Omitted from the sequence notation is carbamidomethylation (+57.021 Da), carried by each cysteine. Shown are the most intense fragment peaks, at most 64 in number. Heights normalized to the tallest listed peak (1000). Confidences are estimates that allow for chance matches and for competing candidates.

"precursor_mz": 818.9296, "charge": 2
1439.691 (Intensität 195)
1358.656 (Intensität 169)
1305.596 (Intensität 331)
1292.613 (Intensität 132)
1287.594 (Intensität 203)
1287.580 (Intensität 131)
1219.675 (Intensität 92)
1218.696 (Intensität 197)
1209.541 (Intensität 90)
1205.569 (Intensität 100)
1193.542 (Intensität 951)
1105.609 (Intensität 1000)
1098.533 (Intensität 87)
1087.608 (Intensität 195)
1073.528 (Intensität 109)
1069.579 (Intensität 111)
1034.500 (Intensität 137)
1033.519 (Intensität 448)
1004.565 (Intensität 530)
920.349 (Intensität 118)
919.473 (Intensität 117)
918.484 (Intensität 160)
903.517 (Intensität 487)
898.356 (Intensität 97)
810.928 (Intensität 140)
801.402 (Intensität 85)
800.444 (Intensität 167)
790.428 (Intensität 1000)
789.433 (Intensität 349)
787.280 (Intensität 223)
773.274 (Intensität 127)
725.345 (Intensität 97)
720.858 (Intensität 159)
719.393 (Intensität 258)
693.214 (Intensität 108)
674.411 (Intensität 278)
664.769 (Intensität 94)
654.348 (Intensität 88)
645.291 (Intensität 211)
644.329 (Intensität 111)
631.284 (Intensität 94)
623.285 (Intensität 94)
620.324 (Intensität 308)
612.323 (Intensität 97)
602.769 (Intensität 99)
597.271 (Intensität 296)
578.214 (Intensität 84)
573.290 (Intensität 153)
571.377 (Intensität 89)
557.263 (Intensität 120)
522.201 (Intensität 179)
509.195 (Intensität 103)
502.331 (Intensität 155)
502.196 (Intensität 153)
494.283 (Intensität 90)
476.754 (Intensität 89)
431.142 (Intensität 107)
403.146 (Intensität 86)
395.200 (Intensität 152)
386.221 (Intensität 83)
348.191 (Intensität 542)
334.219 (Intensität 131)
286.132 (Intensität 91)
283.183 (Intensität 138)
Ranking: {"ASEMITTLAVESASVK": "good"}
Molecular formula: C69H121N17O26S | Intensity explained: 30% | Protein match: A-kinase anchor protein 12 (Akap12, Q9WTQ5)
What each peak is:
1439.691 (Intensität 195) (?)
1358.656 (Intensität 169) (?)
1305.596 (Intensität 331) (?)
1292.613 (Intensität 132) (?)
1287.594 (Intensität 203) (?)
1287.580 (Intensität 131) (?)
1219.675 (Intensität 92) (?)
1218.696 (Intensität 197) (y12)
1209.541 (Intensität 90) (?)
1205.569 (Intensität 100) (?)
1193.542 (Intensität 951) (?)
1105.609 (Intensität 1000) (y11)
1098.533 (Intensität 87) (?)
1087.608 (Intensität 195) (y11-H2O)
1073.528 (Intensität 109) (?)
1069.579 (Intensität 111) (?)
1034.500 (Intensität 137) (?)
1033.519 (Intensität 448) (?)
1004.565 (Intensität 530) (y10)
920.349 (Intensität 118) (?)
919.473 (Intensität 117) (?)
918.484 (Intensität 160) (?)
903.517 (Intensität 487) (y9)
898.356 (Intensität 97) (?)
810.928 (Intensität 140) (?)
801.402 (Intensität 85) (?)
800.444 (Intensität 167) (?)
790.428 (Intensität 1000) (y8)
789.433 (Intensität 349) (?)
787.280 (Intensität 223) (?)
773.274 (Intensität 127) (?)
725.345 (Intensität 97) (?)
720.858 (Intensität 159) (?)
719.393 (Intensität 258) (y7)
693.214 (Intensität 108) (?)
674.411 (Intensität 278) (?)
664.769 (Intensität 94) (?)
654.348 (Intensität 88) (?)
645.291 (Intensität 211) (?)
644.329 (Intensität 111) (?)
631.284 (Intensität 94) (?)
623.285 (Intensität 94) (?)
620.324 (Intensität 308) (y6)
612.323 (Intensität 97) (?)
602.769 (Intensität 99) (?)
597.271 (Intensität 296) (?)
578.214 (Intensität 84) (?)
573.290 (Intensität 153) (?)
571.377 (Intensität 89) (?)
557.263 (Intensität 120) (?)
522.201 (Intensität 179) (?)
509.195 (Intensität 103) (?)
502.331 (Intensität 155) (?)
502.196 (Intensität 153) (?)
494.283 (Intensität 90) (?)
476.754 (Intensität 89) (?)
431.142 (Intensität 107) (?)
403.146 (Intensität 86) (?)
395.200 (Intensität 152) (?)
386.221 (Intensität 83) (?)
348.191 (Intensität 542) (?)
334.219 (Intensität 131) (?)
286.132 (Intensität 91) (?)
283.183 (Intensität 138) (?)

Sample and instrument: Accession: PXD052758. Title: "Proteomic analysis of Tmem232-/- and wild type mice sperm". The sample derives from Mus musculus. Recorded for this sample: material: sperm from caudal epididymis; time: 8 weeks old; multiplexed genotypes: Tmem232 knockout and wild type. Cleavage enzyme: trypsin. Tandem mass spectra were obtained on timsTOF Pro. These are deconvoluted peaks, so an ion of higher charge, the precursor included, can appear at its 1+ m/z.